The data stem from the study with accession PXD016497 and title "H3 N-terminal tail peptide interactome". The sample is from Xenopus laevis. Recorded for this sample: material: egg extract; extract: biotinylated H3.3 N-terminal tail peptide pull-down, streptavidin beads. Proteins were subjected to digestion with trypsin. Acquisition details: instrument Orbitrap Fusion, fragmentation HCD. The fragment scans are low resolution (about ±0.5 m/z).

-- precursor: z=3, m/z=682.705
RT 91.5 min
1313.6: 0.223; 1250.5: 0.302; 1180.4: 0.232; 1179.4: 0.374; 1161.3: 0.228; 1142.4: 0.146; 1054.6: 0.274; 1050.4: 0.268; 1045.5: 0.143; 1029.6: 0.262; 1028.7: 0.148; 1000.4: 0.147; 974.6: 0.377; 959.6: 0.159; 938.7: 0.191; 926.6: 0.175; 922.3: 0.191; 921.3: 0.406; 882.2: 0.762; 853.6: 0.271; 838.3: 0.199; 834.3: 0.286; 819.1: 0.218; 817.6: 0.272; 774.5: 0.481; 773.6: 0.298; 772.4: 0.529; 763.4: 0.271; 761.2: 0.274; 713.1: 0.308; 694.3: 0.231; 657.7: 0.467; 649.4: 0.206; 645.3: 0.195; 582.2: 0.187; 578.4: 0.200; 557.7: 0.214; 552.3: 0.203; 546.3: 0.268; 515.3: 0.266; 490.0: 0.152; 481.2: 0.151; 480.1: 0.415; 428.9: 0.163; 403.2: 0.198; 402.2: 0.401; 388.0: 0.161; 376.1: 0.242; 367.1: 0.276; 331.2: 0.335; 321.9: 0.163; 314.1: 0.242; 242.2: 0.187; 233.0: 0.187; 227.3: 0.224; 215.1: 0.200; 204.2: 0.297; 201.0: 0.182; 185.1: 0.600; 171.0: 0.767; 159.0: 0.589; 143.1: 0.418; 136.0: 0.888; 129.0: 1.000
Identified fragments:
y1-H2O: 129.0
Y immonium: 136.0
a2: 143.1
b2: 171.0
y2: 204.2
y3: 367.1
y4: 480.1
y4 M+1: 481.2
y10++ or y15+++: 515.3
y13++: 657.7
y7: 763.4
y15++ or b8-H2O: 772.4
y8: 834.3
y16++: 853.6
y17++: 882.2
y18++: 938.7
b10-H2O: 1000.4
y13: 1313.6
Best candidate: VALGYTQGDIGHALGILYGK (confidence 99%)
Elemental formula: C94H148N24O27; Calculated mass: 2045.0946 Da; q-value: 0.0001